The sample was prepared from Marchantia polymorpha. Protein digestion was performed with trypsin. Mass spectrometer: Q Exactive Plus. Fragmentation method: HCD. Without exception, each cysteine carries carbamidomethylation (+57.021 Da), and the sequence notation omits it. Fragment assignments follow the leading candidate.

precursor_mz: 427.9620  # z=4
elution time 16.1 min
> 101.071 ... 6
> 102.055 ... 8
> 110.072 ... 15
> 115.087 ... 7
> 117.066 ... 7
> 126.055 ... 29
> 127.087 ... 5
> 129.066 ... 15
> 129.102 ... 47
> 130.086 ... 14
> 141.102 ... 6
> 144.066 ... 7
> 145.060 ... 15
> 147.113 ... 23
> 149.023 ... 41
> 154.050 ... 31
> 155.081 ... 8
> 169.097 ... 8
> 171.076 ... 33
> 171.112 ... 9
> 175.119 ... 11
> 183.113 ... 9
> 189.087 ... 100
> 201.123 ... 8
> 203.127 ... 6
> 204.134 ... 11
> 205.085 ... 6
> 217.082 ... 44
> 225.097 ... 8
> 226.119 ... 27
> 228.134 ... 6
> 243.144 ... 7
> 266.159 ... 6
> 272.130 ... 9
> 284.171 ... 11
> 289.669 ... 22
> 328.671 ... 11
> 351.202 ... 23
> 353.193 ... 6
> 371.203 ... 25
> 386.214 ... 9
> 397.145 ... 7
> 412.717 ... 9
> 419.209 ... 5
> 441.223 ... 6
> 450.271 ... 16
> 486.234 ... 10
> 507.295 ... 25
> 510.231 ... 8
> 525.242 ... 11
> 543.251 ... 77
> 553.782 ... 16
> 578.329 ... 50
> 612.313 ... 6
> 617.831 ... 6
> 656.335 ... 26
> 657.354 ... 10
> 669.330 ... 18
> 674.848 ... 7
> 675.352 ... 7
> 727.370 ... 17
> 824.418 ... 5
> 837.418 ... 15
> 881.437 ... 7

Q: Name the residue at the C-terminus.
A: K = lysine.

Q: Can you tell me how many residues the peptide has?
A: Number of residues: 17.

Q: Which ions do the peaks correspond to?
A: 147.113 y1+ +K, 284.171 y2+ +H, 371.203 y3+ +S, 486.234 y4+ +D, 543.251 y5+ +G, 272.130 y5++, 656.335 y6+ +L, 328.671 y6++, 727.370 y7+ +A, 824.418 y8+ +P, 412.717 y8++, 881.437 y9+ +G, 441.223 y9++, 553.782 y11++ +PQ, 617.831 y12++ +K, 674.848 y13++ +N, 217.082 b2+ +SE, 612.313 b13++, 129.102 y1-H2O+, 130.086 y1-NH3+, 266.159 y2-H2O+, 353.193 y3-H2O+, 525.242 y5-H2O+, 189.087 a2+, 117.066 int(GS-CO), 127.087 int(GP-CO), 141.102 int(PA-CO), 145.060 int(GS), 155.081 int(GP), 169.097 int(PA), 171.112 int(LG), 225.097 int(SH), 226.119 int(PQ), 243.144 int(NK), 397.145 int(GDSH), 101.071 immonium Q, 102.055 immonium E, 110.072 immonium H, 675.352 y13++ isotope

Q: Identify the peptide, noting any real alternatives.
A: SEGSNKPQGPALGDSHK [very high]

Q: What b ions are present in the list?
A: b2 and b13.